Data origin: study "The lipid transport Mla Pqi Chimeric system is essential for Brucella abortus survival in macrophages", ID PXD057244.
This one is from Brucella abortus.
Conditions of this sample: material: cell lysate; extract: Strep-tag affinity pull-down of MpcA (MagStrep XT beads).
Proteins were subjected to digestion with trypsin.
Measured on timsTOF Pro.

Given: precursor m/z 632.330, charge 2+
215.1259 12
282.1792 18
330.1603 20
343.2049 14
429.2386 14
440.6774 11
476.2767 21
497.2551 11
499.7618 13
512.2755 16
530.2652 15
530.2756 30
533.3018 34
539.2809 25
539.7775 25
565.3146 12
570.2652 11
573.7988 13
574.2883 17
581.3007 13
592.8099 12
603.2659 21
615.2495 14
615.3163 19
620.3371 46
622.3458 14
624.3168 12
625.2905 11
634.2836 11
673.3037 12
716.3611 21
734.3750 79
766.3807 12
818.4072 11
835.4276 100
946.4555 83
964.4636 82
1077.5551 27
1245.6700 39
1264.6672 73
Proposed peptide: VSLETNSGTISR [secure]
Modified residues: none | Monoisotopic mass: 1262.6466 Da | Explained intensity: 63% | Cleavages seen: 7 of 11 | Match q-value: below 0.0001 | Species: Brucella abortus | Residues whose order the peaks leave open: V1-S2, T9-R12
Assigned peaks: 476.2767 y4; 533.3018 y5; 620.3371 y6; 734.3750 y7; 835.4276 y8; 964.4636 y9; 1077.5551 y10; 539.2809 y10^2+; 429.2386 b4; 530.2756 b5; 716.3611 y7-H2O; 818.4072 y8-NH3; 946.4555 y9-H2O; 573.7988 y11-H2O^2+; 574.2883 y11-NH3^2+; 282.1792 b3-H2O; 512.2755 b5-H2O; 539.7775 y10^2+ 13C